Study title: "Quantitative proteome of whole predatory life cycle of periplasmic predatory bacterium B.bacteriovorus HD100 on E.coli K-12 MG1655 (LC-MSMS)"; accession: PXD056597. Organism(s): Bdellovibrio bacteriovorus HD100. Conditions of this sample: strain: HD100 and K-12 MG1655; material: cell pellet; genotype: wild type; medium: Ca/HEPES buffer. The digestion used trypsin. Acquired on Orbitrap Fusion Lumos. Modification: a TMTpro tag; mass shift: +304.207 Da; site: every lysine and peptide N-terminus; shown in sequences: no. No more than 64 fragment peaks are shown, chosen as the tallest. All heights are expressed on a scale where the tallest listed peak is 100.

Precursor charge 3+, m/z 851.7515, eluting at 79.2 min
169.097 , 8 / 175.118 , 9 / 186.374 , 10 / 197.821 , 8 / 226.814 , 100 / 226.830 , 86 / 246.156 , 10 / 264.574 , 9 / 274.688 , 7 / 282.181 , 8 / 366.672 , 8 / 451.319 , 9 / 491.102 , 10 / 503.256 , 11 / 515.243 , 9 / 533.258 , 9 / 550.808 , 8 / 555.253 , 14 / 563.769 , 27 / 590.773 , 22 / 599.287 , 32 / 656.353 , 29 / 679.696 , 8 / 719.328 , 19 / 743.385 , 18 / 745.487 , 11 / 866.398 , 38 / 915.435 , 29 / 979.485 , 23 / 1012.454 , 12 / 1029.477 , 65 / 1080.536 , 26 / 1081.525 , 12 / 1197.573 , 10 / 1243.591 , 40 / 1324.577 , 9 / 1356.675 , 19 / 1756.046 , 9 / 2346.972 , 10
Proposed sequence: STYSGDNPAIYTIFSEQEAR
Reliability: 99%
Close rivals: none
Modified residues: only the fixed ones
Calculated mass: 2552.2356 Da
Mass error: -1.1 ppm
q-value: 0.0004
Source protein: J domain-containing protein (Bd3790, Q6MGX9)
Protein positions: 33-52
Order taken from the database: S1-Y3, G5-D6, P8-A9, S15-E16, Q17-E18
Interpreted peaks: b7 (1029.477), y10 (1243.591), y7 (866.398), b6 (915.435), b3 (656.353), y9 (1080.536), y8 (979.485), y11 (1356.675), y6 (719.328), b4 (743.385), b7-17 (1012.454), y4 (503.256), b9 (1197.573), y2 (246.156), y1 (175.118), int(PA) (169.097), int(PAI) (282.181)